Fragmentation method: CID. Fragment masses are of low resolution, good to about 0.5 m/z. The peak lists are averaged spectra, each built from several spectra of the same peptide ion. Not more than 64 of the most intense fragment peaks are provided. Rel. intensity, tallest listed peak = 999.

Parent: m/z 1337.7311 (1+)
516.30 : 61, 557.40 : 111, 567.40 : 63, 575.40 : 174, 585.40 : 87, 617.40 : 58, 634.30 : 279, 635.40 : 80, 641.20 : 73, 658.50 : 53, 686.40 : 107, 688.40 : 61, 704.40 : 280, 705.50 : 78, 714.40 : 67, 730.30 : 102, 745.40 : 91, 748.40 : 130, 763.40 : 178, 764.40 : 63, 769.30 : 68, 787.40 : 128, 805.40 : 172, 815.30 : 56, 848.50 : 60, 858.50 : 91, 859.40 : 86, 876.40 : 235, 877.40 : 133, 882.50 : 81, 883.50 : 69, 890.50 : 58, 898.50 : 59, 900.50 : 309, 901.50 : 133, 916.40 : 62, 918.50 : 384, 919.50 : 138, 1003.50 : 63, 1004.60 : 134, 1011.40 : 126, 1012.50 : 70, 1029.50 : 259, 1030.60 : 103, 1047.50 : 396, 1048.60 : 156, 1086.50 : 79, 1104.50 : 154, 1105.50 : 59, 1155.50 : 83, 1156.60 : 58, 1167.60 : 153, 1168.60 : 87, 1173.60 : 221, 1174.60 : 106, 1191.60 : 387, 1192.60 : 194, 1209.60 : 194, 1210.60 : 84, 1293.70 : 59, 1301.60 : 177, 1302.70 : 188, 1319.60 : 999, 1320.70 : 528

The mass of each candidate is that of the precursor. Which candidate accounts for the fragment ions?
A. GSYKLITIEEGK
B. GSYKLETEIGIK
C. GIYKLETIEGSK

Answer: C (GIYKLETIEGSK). Number of matched b and y ions: 5 for A, 2 for B and 12 for C.

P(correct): 99%
Peak assignments:
y6	634.30
y7	763.40
y8	876.40
y9	1004.60
y10	1167.60
b5	575.40
b6	704.40
b7	805.40
b8	918.50
b9	1047.50
b10	1104.50
b11	1191.60
y7-H2O	745.40
y8-H2O	858.50
b6-H2O	686.40
b7-H2O	787.40
b8-H2O	900.50
b9-H2O	1029.50
b11-H2O	1173.60
prec-H2O	1319.60
y6 M+1	635.40
b6 M+1	705.50
y7 M+1	764.40
y8 M+1	877.40
b8-H2O M+1	901.50
b8 M+1	919.50
b9-H2O M+1	1030.60
b9 M+1	1048.60
b10 M+1	1105.50
y10 M+1	1168.60
b11-H2O M+1	1174.60
b11 M+1	1192.60